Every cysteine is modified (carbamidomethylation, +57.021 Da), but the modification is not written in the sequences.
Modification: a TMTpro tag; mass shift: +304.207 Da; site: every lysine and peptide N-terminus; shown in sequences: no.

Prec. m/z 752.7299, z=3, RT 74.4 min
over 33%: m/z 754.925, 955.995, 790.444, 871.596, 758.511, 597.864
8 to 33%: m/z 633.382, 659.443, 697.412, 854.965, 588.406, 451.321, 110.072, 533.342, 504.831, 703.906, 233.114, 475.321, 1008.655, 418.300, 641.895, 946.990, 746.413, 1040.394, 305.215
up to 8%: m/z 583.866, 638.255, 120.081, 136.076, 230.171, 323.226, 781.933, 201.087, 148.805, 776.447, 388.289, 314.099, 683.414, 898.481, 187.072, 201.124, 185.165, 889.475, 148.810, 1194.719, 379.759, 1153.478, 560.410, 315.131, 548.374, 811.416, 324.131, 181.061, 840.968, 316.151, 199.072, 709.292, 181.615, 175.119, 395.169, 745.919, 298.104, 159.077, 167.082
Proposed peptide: LGIAVIHGEAQDAESDLVD
P(correct): 0.99
Mods: only the fixed ones | Calculated mass: 2255.1606 Da | Precursor error: +3.2 ppm | Backbone bonds with an ion: 17 of 18 | Observed mass: 2255.168 Da | Termini: one end was not made by the enzyme | Order not fixed by the main ion series: V18-D19
Peak assignments:
- 110.072: imm(H)
- 159.077: int(GE-CO)
- 187.072: int(GE)
- 201.087: int(EA)
- 233.114: y2
- 305.215: cleaved tag
- 315.131: int(AQD)
- 316.151: int(SDL)
- 324.131: int(HGE)
- 395.169: int(HGEA)
- 418.300: b1
- 475.321: b2
- 504.831: b7^2
- 533.342: b8^2
- 560.410: a3
- 588.406: b3
- 597.864: b9^2
- 633.382: b10^2
- 659.443: b4
- 697.412: b11^2
- 745.919: b12-H2O^2
- 746.413: b12-NH3^2
- 754.925: b12^2
- 758.511: b5
- 781.933: b13-NH3^2
- 790.444: b13^2
- 854.965: b14^2
- 871.596: b6
- 889.475: b15-H2O^2
- 898.481: b15^2
- 946.990: b16-H2O^2
- 955.995: b16^2
- 1008.655: b7
- 1194.719: b9

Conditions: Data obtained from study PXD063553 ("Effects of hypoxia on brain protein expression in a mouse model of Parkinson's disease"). In terms of species, the sample is from Mus musculus. Sample conditions: strain: C57BL/6J; material: substantia nigra; extract: phosphopeptide enrichment (Fe-NTA); method: TMTpro multiplex, Orbitrap LC-MS/MS; mixed conditions: alpha-synuclein monomer or preformed fibril injection, normoxia (21% oxygen) or hypoxia (11% oxygen). Proteolysis: trypsin. The peptide ions were fragmented by HCD.